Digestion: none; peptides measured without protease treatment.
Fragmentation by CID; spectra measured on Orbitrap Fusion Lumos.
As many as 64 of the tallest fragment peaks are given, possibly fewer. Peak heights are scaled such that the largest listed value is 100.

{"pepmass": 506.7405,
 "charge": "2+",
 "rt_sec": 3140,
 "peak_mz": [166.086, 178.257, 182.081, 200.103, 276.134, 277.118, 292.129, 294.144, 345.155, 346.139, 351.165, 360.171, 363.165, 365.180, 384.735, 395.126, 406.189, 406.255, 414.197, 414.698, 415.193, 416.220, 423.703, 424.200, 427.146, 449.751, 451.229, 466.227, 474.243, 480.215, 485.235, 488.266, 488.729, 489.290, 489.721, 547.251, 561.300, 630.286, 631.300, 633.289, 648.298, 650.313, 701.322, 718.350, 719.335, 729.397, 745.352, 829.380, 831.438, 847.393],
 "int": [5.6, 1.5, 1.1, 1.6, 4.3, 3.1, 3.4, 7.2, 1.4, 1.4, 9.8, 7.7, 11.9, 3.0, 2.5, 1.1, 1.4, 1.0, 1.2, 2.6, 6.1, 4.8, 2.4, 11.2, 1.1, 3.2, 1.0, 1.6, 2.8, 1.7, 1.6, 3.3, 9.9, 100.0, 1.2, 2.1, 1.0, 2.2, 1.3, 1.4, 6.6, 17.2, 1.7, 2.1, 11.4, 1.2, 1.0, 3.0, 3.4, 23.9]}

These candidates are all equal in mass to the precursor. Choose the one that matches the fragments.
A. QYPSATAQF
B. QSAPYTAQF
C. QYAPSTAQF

Candidate C.

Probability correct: 0.99
Identified fragments: y1 at 166.086; y2-H2O at 276.134; y2-NH3 at 277.118; b2 at 292.129; y2 at 294.144; b3-H2O at 345.155; b3-NH3 at 346.139; b3 at 363.165; y3 at 365.180; y4 at 466.227; int PSTAQ at 485.235; b5 at 547.251; b6-H2O at 630.286; y6-NH3 at 633.289; b6 at 648.298; y6 at 650.313; b7-H2O at 701.322; b7 at 719.335; b8-H2O at 829.380; b8 at 847.393